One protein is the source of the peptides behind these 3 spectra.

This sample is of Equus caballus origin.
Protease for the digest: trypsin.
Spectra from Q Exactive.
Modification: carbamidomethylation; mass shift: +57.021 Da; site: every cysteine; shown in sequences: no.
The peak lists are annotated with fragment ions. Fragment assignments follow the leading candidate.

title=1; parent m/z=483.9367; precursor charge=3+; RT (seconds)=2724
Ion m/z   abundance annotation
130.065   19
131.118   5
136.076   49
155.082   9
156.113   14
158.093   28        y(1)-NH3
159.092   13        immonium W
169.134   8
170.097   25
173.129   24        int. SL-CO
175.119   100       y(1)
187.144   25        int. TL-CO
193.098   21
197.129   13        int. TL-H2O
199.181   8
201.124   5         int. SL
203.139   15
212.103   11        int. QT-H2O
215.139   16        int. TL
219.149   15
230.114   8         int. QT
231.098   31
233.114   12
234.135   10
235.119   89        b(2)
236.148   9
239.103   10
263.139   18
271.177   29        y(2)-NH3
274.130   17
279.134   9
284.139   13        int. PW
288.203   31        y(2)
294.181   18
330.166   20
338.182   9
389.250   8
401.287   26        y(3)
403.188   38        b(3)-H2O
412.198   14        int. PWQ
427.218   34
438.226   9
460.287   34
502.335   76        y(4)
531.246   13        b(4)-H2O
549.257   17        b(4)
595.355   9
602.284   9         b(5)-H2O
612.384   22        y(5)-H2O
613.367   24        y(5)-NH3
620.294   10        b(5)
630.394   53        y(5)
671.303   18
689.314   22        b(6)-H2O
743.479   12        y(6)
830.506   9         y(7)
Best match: HPWQASLQTLLR, confident, 99%

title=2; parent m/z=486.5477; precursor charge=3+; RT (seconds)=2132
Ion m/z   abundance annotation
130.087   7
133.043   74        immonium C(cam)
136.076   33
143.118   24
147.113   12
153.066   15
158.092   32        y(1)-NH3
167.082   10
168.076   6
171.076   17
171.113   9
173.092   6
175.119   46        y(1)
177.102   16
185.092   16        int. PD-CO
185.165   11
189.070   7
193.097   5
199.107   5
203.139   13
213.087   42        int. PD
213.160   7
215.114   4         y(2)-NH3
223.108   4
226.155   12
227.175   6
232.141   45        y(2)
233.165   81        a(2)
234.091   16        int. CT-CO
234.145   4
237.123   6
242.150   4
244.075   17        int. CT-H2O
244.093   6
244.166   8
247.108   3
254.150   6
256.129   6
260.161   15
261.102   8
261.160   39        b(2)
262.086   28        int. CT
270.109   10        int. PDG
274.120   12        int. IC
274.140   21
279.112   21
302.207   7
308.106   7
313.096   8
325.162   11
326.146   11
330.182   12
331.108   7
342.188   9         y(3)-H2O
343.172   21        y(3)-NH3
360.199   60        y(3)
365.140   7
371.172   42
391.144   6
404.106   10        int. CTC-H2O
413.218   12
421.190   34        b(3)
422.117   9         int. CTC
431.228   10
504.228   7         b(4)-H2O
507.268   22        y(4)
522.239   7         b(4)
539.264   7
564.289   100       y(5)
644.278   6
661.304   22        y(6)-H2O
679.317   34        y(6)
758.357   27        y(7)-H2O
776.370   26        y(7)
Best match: FICTCPDGFQGR, confident, 99%

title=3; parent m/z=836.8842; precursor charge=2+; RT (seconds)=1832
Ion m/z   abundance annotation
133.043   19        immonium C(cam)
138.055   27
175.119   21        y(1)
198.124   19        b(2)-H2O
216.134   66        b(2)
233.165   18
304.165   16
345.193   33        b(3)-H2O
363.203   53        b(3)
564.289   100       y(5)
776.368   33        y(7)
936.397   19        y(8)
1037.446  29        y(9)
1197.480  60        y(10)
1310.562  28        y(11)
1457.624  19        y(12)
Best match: SKFICTCPDGFQGR, confident, 99%

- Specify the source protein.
  Factor VII-activating protease (HABP2, A0A5F5PJC3).

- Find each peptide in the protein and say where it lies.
  SKFICTCPDGFQGR (131-144), FICTCPDGFQGR (133-144), HPWQASLQTLLR (284-295).

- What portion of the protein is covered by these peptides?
  covered=26; length=519 residues; coverage=5%